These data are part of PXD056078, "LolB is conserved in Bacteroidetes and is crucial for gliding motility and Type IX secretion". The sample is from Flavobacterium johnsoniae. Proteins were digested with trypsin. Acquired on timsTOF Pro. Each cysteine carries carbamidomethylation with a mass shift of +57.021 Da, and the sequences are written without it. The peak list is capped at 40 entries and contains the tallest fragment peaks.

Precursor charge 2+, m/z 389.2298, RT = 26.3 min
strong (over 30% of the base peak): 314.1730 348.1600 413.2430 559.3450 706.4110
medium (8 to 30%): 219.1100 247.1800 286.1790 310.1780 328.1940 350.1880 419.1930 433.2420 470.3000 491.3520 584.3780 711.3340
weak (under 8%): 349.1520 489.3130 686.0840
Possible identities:
1) AFAEIVK	0.90
PTMs: none
Molecular formula: C37H60N8O10
Theoretical neutral mass: 776.4432 Da
Protein: 3-isopropylmalate dehydratase large subunit (leuC, A5FKC6)
Protein positions: 355-361
Precursor neutral mass: 776.445 Da
Peak annotations:
ion	m/z
b2	219.1100
int. AEI	314.1730
b4	419.1930
y4-H2O	470.3000
y5	559.3450
y6	706.4110